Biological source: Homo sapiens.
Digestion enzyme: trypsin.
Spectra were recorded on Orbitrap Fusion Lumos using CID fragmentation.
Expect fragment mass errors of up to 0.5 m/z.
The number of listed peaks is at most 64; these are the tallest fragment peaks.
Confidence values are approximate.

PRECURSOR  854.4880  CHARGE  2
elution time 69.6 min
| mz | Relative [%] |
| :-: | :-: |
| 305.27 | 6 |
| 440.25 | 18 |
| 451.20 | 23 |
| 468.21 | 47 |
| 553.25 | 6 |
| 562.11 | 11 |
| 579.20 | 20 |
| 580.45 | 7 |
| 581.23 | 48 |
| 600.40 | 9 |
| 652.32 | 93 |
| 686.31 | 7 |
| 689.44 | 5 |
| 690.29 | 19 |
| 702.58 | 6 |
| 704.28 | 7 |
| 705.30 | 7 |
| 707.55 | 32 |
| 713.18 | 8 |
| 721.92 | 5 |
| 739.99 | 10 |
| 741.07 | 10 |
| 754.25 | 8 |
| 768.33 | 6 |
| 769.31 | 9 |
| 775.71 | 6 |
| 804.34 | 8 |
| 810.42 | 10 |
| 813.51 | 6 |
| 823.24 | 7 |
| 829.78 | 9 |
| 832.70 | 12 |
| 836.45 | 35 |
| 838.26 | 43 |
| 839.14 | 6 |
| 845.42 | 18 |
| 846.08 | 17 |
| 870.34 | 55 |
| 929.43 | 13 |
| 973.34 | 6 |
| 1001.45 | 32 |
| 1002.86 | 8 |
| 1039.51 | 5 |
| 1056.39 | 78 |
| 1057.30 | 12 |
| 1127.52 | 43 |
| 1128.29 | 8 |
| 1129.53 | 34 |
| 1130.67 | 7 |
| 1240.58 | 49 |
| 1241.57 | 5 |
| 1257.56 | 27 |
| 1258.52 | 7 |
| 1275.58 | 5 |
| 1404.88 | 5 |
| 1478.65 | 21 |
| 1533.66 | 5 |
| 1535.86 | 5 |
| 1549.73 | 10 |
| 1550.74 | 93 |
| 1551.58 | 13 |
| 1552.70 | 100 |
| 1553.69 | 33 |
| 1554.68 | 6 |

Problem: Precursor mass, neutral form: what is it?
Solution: 1706.961 Da, from (m/z − 1.00728) × 2.

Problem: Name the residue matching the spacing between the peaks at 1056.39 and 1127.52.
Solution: Gap 71.13: alanine (A), residue mass 71.04.

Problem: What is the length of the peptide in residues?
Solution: Residue count: 8.

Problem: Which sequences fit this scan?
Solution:
1. (+304.21)-YLAWYQQK(+304.21) (confident, 99%)

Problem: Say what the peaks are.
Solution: 440.25 a1, 451.20 y1, 468.21 b1, 553.25 a2, 579.20 y2, 581.23 b2, 652.32 b3, 689.44 y3-H2O, 690.29 y3-NH3, 810.42 a4, 838.26 b4, 839.14 b4 13C, 845.42 precursor-H2O++, 870.34 y4, 1001.45 b5, 1039.51 y5-NH3, 1056.39 y5, 1057.30 y5 13C, 1127.52 y6, 1129.53 b6, 1130.67 b6 13C, 1240.58 y7, 1241.57 y7 13C, 1257.56 b7, 1258.52 b7 13C